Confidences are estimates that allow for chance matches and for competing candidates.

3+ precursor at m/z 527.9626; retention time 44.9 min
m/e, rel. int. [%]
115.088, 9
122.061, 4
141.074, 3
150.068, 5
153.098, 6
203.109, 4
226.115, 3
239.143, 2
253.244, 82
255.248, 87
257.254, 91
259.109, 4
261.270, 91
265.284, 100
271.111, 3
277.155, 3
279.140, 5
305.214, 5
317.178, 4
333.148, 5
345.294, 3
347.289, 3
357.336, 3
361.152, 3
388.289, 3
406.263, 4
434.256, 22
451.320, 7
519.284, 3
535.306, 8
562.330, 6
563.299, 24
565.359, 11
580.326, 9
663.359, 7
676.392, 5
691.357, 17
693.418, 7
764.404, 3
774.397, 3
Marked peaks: 451.320: y1 +K[TMTpro]; 565.359: y2 +N; 693.418: y3 +Q; 434.256: b1 +[TMTpro]-E; 563.299: b2 +E; 691.357: b3 +Q; 676.392: y3-NH3; 774.397: b4-H2O; 406.263: a1; 535.306: a2; 663.359: a3; 305.214: tag ion
Possible peptides:
* [TMTpro]-EEQTPQNK[TMTpro]: confident
Elemental formula: C55[13C]14H114N14[15N]4O23
Share of listed intensity explained: 18%
Observed mass: 1580.866 Da

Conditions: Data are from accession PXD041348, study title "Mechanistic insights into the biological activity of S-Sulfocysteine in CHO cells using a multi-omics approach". Sample species: Cricetulus griseus. Protease: trypsin. The mass spectrometer was timsTOF Pro.